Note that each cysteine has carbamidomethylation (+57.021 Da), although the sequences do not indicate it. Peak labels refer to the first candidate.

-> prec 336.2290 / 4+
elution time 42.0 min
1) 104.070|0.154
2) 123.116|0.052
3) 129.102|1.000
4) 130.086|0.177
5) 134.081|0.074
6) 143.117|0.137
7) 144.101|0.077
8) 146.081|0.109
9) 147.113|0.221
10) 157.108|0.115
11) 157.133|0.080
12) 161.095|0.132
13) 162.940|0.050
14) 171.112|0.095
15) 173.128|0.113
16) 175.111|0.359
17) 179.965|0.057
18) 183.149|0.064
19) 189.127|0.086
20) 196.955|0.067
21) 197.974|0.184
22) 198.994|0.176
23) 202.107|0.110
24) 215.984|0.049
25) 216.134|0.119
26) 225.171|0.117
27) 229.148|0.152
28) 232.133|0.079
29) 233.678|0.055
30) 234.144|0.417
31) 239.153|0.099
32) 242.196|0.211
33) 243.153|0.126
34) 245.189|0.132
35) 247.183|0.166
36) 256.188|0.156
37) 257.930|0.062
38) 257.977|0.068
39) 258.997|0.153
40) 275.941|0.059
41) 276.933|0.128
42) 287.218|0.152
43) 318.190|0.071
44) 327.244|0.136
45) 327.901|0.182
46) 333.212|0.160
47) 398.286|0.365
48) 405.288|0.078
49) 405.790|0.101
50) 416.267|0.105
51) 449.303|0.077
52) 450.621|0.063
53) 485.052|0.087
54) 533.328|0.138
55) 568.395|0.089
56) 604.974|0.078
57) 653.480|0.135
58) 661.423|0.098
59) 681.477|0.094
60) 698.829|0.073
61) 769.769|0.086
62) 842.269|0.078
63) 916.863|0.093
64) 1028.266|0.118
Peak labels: y1-H2O+ at 129.10, y1-NH3+ at 130.09, y1+ at 147.11, y2-H2O+ at 216.13, y2+ at 234.14, a2+ at 242.20, b4-H2O++ at 247.18, b4++ at 256.19, y3+ at 333.21, b3+ at 398.29, b7++ at 405.29, y8++ at 416.27, y5+ at 533.33, b5+ at 568.40, a6+ at 653.48, y6+ at 661.42, b6+ at 681.48
Peptide matches: {"RIKLGLKSLVSK": "60%", "RIKLGIKSLVSK": "35%"}
Neutral mass: 1340.887 Da

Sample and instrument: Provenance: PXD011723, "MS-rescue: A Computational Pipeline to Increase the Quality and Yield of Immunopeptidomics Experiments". Material from Homo sapiens was analysed. Digestion: none; peptides measured without protease treatment. The instrument used was Orbitrap Fusion Lumos.